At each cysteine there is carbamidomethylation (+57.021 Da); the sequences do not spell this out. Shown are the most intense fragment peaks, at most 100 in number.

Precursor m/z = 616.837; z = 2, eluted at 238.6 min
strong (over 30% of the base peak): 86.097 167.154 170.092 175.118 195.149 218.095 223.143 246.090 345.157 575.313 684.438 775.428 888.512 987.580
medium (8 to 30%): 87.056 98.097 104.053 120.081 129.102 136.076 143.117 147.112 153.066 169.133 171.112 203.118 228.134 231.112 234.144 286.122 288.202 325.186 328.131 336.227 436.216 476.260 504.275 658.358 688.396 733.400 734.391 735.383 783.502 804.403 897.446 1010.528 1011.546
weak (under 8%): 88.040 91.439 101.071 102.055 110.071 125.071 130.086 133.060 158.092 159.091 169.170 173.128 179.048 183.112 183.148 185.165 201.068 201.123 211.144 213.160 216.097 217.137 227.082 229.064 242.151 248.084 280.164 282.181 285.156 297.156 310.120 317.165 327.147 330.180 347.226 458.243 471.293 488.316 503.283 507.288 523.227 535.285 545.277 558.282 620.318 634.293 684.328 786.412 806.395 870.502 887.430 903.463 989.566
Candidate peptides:
1) NMVLSLASELR, secure, 99%
Chemical formula: C52H93N15O17S | Calculated monoisotopic mass: 1231.6595 Da | Explained intensity: 50% | Backbone bonds with an ion: 8 of 10 | Measured neutral mass: 1231.659 Da
Identified fragments: 86.097: immonium L/I; 87.056: a1; 102.055: immonium E; 104.053: immonium M; 158.092: y1-17; 173.128: internal LS-28; 175.118: y1; 183.112: internal LS-18; 185.165: internal VL-28; 201.123: internal LS; 213.160: internal VL; 218.095: a2; 229.064: b2-17; 246.090: b2; 288.202: y2; 317.165: a3; 327.147: b3-18; 328.131: b3-17; 345.157: b3; 458.243: b4; 504.275: y4; 545.277: b5; 558.282: y5-17; 575.313: y5; 658.358: b6; 688.396: y6; 775.428: y7; 870.502: y8-18; 888.512: y8; 987.580: y9

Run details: Organism: Homo sapiens. The sample: strain: K562; treatment: none (nuclear proteome); extract: nuclear extract, FASP digest; method: label-free, SAX fractionation; fraction: SAX pH 11. Proteins were digested with trypsin. Which fragmentation method? HCD.